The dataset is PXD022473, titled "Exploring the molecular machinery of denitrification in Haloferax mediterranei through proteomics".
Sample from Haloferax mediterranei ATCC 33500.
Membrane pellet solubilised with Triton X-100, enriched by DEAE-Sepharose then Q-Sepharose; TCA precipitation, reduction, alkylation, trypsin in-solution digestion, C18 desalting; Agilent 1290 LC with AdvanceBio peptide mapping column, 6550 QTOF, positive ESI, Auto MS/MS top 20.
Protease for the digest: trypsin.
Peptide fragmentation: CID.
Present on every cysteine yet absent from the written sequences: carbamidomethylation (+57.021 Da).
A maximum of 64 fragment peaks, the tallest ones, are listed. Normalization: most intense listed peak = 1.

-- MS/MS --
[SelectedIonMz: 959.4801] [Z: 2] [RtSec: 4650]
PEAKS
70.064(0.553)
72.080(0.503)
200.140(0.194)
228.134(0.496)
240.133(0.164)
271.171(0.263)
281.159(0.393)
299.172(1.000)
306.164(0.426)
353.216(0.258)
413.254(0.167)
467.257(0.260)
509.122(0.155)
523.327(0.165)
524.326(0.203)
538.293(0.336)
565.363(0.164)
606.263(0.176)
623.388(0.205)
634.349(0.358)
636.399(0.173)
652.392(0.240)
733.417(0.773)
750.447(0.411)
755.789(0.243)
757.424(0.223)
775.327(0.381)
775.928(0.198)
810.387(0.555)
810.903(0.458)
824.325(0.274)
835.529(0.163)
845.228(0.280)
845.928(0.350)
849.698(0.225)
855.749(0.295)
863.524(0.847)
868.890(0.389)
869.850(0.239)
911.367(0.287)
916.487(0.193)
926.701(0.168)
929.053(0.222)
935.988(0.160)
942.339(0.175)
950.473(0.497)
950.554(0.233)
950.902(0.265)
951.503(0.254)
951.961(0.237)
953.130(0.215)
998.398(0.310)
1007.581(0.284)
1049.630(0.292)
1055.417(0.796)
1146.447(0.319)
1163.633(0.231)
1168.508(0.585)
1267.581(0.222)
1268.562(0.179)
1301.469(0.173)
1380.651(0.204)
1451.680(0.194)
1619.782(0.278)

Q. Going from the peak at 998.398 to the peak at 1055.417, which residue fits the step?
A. That is a gap of 57.019, so it matches glycine (G) (residue mass 57.021).

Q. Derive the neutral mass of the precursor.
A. In daltons, 1916.946, from (m/z − 1.00728) × 2.

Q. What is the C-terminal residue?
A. It is arginine (R).

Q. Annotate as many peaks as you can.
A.
70.06,P immonium
72.08,V immonium
200.14,a2
228.13,b2
240.13,internal APA
271.17,a3
281.16,b3-H2O
299.17,b3
306.16,y2
353.22,internal PAAL
467.26,b5
538.29,b6
606.26,y5
634.35,b7-NH3
733.42,b8-NH3
750.45,b8
810.39,y16++
824.33,y7
835.53,a9
845.93,y17++
863.52,b9
911.37,y8
950.47,precursor-H2O++
998.40,y9
1007.58,b11
1055.42,y10
1163.63,b13-H2O
1168.51,y11
1267.58,y12
1380.65,y13
1451.68,y14
1619.78,y16

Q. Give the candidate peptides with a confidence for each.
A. QVAPAALVLGSSSMGNEMR
Posterior probability: 99%

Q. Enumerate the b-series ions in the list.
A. b2, b3, b5, b6, b8, b9 and b11.

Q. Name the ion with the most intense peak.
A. For m/z 299.172, the assignment is b3: the first 3 residues (QVA), charge 1+.